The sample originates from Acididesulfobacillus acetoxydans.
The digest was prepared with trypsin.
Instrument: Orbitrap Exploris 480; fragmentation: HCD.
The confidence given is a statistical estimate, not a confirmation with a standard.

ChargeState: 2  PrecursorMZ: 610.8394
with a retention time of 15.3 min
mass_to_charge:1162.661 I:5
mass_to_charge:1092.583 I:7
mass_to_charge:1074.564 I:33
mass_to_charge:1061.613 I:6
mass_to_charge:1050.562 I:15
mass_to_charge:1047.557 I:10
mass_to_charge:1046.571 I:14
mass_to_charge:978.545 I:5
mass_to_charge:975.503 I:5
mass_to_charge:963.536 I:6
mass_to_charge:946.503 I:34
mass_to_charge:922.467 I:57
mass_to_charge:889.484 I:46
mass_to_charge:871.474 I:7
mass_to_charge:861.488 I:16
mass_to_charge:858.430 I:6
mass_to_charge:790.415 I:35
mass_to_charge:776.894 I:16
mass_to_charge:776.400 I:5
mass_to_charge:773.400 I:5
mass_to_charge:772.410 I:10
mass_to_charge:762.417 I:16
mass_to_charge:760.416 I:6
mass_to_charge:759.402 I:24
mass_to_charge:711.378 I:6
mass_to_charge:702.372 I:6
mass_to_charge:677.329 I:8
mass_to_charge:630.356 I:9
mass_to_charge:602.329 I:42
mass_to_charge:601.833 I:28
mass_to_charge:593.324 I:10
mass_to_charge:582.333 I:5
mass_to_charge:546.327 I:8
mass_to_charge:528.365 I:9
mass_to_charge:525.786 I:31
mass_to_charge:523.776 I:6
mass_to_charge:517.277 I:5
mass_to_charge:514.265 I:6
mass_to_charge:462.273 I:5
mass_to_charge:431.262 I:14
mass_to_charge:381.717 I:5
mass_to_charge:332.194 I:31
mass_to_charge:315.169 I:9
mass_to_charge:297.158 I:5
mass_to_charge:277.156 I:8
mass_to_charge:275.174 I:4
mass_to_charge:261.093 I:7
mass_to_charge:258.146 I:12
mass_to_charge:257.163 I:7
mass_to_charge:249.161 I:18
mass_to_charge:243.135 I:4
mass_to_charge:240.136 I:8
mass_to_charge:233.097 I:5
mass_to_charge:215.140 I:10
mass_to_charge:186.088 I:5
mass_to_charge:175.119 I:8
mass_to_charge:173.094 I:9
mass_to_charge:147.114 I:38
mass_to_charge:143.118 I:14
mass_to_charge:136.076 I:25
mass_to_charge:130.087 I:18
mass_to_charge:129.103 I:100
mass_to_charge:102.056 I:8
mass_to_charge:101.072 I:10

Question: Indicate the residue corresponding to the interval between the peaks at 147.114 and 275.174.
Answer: The interval measures 128.060 and matches glutamine (Q), residue mass 128.059.

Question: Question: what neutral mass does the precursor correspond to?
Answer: Mass (neutral) 1219.664 Da, computed as (m/z − 1.00728) × 2.

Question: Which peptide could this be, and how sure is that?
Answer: ELDRYIVGQK (prob. 99%)

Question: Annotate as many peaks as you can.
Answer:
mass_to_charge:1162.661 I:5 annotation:?
mass_to_charge:1092.583 I:7 annotation:?
mass_to_charge:1074.564 I:33 annotation:b9
mass_to_charge:1061.613 I:6 annotation:?
mass_to_charge:1050.562 I:15 annotation:?
mass_to_charge:1047.557 I:10 annotation:?
mass_to_charge:1046.571 I:14 annotation:a9
mass_to_charge:978.545 I:5 annotation:y8
mass_to_charge:975.503 I:5 annotation:?
mass_to_charge:963.536 I:6 annotation:?
mass_to_charge:946.503 I:34 annotation:b8
mass_to_charge:922.467 I:57 annotation:?
mass_to_charge:889.484 I:46 annotation:b7
mass_to_charge:871.474 I:7 annotation:b7-H2O
mass_to_charge:861.488 I:16 annotation:a7
mass_to_charge:858.430 I:6 annotation:?
mass_to_charge:790.415 I:35 annotation:b6
mass_to_charge:776.894 I:16 annotation:?
mass_to_charge:776.400 I:5 annotation:?
mass_to_charge:773.400 I:5 annotation:?
mass_to_charge:772.410 I:10 annotation:b6-H2O
mass_to_charge:762.417 I:16 annotation:a6
mass_to_charge:760.416 I:6 annotation:?
mass_to_charge:759.402 I:24 annotation:?
mass_to_charge:711.378 I:6 annotation:?
mass_to_charge:702.372 I:6 annotation:?
mass_to_charge:677.329 I:8 annotation:b5
mass_to_charge:630.356 I:9 annotation:?
mass_to_charge:602.329 I:42 annotation:prec-NH3++
mass_to_charge:601.833 I:28 annotation:prec-H2O++
mass_to_charge:593.324 I:10 annotation:?
mass_to_charge:582.333 I:5 annotation:?
mass_to_charge:546.327 I:8 annotation:?
mass_to_charge:528.365 I:9 annotation:?
mass_to_charge:525.786 I:31 annotation:?
mass_to_charge:523.776 I:6 annotation:?
mass_to_charge:517.277 I:5 annotation:?
mass_to_charge:514.265 I:6 annotation:b4
mass_to_charge:462.273 I:5 annotation:?
mass_to_charge:431.262 I:14 annotation:y4
mass_to_charge:381.717 I:5 annotation:?
mass_to_charge:332.194 I:31 annotation:y3
mass_to_charge:315.169 I:9 annotation:y3-NH3
mass_to_charge:297.158 I:5 annotation:?
mass_to_charge:277.156 I:8 annotation:int YI
mass_to_charge:275.174 I:4 annotation:y2
mass_to_charge:261.093 I:7 annotation:?
mass_to_charge:258.146 I:12 annotation:y2-NH3
mass_to_charge:257.163 I:7 annotation:y2-H2O
mass_to_charge:249.161 I:18 annotation:int YI-CO
mass_to_charge:243.135 I:4 annotation:b2
mass_to_charge:240.136 I:8 annotation:?
mass_to_charge:233.097 I:5 annotation:?
mass_to_charge:215.140 I:10 annotation:a2
mass_to_charge:186.088 I:5 annotation:int GQ
mass_to_charge:175.119 I:8 annotation:?
mass_to_charge:173.094 I:9 annotation:?
mass_to_charge:147.114 I:38 annotation:y1
mass_to_charge:143.118 I:14 annotation:?
mass_to_charge:136.076 I:25 annotation:imm(Y)
mass_to_charge:130.087 I:18 annotation:y1-NH3
mass_to_charge:129.103 I:100 annotation:y1-H2O
mass_to_charge:102.056 I:8 annotation:a1
mass_to_charge:101.072 I:10 annotation:imm(Q)
Likely interfering peptide: GIKYENEVIR (2+, m/z 610.84): 175.12 [y1] | 462.27 [b4] | 630.36 [y5] | 759.40 [y6] | 922.47 [y7] | 1050.56 [y8]